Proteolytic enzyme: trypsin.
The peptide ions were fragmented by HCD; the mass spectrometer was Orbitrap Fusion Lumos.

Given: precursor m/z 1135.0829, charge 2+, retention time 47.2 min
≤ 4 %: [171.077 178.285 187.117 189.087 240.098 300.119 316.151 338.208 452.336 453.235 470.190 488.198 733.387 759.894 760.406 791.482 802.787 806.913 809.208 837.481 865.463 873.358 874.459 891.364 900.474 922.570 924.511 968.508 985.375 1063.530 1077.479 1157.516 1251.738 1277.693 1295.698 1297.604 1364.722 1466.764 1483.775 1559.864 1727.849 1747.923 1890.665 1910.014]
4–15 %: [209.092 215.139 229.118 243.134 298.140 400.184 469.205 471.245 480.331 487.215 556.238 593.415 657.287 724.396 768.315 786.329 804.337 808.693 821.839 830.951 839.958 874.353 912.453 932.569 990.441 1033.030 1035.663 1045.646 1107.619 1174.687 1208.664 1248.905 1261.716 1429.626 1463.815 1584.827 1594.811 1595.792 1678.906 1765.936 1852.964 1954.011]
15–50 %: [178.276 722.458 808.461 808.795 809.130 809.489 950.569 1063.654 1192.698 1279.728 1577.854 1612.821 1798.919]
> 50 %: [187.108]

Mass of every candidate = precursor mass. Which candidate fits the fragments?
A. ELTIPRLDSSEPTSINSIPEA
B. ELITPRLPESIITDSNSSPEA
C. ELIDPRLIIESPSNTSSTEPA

C fits best. Ion matches (b and y): 3 for A, 3 for B and 20 for C.

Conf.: very strong, 99%
Assigned peaks: 187.108: y2 | 316.151: y3 | 990.441: y10 | 1077.479: y11 | 1798.919: y17 | 243.134: b2 | 471.245: b4 | 724.396: b6 | 837.481: b7 | 950.569: b8 | 1063.654: b9 | 1192.698: b10 | 1279.728: b11 | 1463.815: b13 | 1577.854: b14 | 1678.906: b15 | 839.958: b15++ | 1765.936: b16 | 1852.964: b17 | 1954.011: b18 | 298.140: y3-H2O | 338.208: b3-H2O | 453.235: b4-H2O | 1045.646: b9-H2O | 1174.687: b10-H2O | 1261.716: b11-H2O | 830.951: b15-H2O++ | 1747.923: b16-H2O | 874.459: b16-H2O++ | 968.508: b18-H2O++ | 1033.030: b19-H2O++ | 215.139: a2 | 809.489: a7 | 922.570: a8 | 1035.663: a9 | 1251.738: a11 | 171.077: internal TS-H2O | 189.087: internal TS | 229.118: internal ID | 400.184: internal PSNT | 480.331: internal PRLI | 487.215: internal PSNTS | 593.415: internal PRLII | 722.458: internal PRLIIE